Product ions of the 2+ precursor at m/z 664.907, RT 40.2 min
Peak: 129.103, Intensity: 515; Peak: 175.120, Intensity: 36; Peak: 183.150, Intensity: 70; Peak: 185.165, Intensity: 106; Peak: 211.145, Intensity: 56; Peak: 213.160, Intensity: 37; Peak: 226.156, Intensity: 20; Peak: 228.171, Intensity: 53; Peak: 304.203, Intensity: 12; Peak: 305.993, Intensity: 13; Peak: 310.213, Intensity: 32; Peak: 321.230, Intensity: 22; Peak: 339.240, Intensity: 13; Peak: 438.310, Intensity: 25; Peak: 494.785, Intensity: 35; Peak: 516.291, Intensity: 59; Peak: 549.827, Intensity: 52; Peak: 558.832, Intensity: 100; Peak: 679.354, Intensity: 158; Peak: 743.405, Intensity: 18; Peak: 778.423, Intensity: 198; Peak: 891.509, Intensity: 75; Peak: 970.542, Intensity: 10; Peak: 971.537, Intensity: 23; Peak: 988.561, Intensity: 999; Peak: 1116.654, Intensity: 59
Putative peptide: IVKPIVYGNVAR
Assignment confidence: very high
Mods: none; Chemical formula: C62H105N17O15; Intensity explained: 77%; Bond coverage: 7 of 11; Protein: YEATS domain-containing protein 4 (YEATS4, O95619); Position in protein: 21-32; Taxon: Homo sapiens; Neutral mass: 1327.799 Da; Order not fixed by the main ion series: I1-V2, G8-A11
Fragment ions:
Peak: 129.103, Intensity: 515 ?; Peak: 175.120, Intensity: 36 y1; Peak: 183.150, Intensity: 70 int PI-CO; Peak: 185.165, Intensity: 106 a2; Peak: 211.145, Intensity: 56 int PI; Peak: 213.160, Intensity: 37 b2; Peak: 226.156, Intensity: 20 int KP; Peak: 228.171, Intensity: 53 int VK; Peak: 304.203, Intensity: 12 ?; Peak: 305.993, Intensity: 13 ?; Peak: 310.213, Intensity: 32 int PIV; Peak: 321.230, Intensity: 22 ?; Peak: 339.240, Intensity: 13 int KPI; Peak: 438.310, Intensity: 25 b4; Peak: 494.785, Intensity: 35 y9(2+); Peak: 516.291, Intensity: 59 y5; Peak: 549.827, Intensity: 52 ?; Peak: 558.832, Intensity: 100 y10(2+); Peak: 679.354, Intensity: 158 y6; Peak: 743.405, Intensity: 18 ?; Peak: 778.423, Intensity: 198 y7; Peak: 891.509, Intensity: 75 y8; Peak: 970.542, Intensity: 10 ?; Peak: 971.537, Intensity: 23 y9-NH3; Peak: 988.561, Intensity: 999 y9; Peak: 1116.654, Intensity: 59 y10

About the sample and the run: Taxonomy: Homo sapiens. Precursor fragmentation: HCD.